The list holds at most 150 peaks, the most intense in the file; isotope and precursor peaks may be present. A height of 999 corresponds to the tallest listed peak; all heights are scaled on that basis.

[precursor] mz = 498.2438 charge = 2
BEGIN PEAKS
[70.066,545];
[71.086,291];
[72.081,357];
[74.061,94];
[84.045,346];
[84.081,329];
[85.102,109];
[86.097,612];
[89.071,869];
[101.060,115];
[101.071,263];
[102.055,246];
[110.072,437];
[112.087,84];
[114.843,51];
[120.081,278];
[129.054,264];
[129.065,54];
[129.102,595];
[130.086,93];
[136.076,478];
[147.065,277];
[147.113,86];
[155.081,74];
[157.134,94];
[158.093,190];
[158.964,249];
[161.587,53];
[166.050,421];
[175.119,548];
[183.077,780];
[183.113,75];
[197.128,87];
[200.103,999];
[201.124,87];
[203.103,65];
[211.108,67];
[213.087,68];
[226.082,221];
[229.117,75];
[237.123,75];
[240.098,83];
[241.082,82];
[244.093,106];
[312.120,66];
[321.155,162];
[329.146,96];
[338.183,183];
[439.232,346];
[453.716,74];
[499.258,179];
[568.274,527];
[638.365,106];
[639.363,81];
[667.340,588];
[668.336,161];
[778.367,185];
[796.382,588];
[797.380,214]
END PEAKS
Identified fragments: 72.081 = imm. V; 74.061 = imm. T; 84.045 = imm. E-18; 101.071 = imm. Q; 102.055 = imm. E; 112.087 = imm. R-17; 136.076 = imm. Y; 158.093 = y1-17; 175.119 = y1; 183.077 = b2-17; 200.103 = b2; 201.124 = internal EV-28; 211.108 = internal EV-18; 229.117 = internal EV; 312.120 = b3-17; 321.155 = y2-17; 329.146 = b3; 338.183 = y2; 439.232 = y3; 453.716 = y7-18^2; 568.274 = y4; 667.340 = y5; 778.367 = y6-18; 796.382 = y6; 797.380 = y6 iso1
Best match: AQEVETYR (99%)
Modifications: none | Share of listed intensity explained: 51% | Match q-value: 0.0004 | Observed mass: 994.473 Da | Residues the ladder does not order: A1-Q2

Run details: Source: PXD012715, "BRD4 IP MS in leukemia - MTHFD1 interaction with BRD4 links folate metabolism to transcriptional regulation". The sample comes from Homo sapiens. The sample: material: nuclear extract of leukemia cells; treatment: anti-BRD4 pull-down; extract: BRD4 immunopurification, on-bead digest. Digest: trypsin. Setup: Q Exactive, HCD.